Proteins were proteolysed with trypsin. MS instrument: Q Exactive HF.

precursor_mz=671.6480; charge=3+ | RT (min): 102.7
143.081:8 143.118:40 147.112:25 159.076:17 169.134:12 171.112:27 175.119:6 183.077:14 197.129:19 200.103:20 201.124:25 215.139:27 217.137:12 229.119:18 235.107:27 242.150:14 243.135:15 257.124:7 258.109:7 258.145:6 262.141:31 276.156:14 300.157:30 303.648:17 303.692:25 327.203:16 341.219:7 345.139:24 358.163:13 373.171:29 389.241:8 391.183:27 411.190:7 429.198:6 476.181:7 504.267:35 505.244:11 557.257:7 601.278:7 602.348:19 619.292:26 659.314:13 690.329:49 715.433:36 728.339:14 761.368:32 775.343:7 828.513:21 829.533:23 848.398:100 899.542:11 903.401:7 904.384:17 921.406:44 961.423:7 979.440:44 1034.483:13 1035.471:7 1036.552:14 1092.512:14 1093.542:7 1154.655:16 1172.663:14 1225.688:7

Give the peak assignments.
- 147.112: y1
- 262.141: y2
- 391.183: y3
- 504.267: y4
- 619.292: y5
- 690.329: y6
- 761.368: y7
- 848.398: y8
- 979.440: y9
- 1092.512: y10
- 505.244: b4
- 921.406: b7
- 1034.483: b8
- 373.171: y3-H2O
- 601.278: y5-H2O
- 961.423: y9-H2O
- 775.343: b6-NH3
- 903.401: b7-H2O
- 904.384: b7-NH3
- 235.107: a2
- 143.081: int AA
- 159.076: int SA
- 201.124: int DI-CO
- 215.139: int EI-CO
- 229.119: int DI
- 243.135: int EI
- 258.109: int AAD
- 300.157: int ADI
- 345.139: int SAAD
- 358.163: int DIE
- 429.198: int ADIE

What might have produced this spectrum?
1. DFKNWTEIMSAADIEDK (near certain, 99%)

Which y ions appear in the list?
y1, y2, y3, y4, y5, y6, y7, y8, y9 and y10.

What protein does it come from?
Chorismate synthase (aroC, Q8DUW1), residues 80 to 96.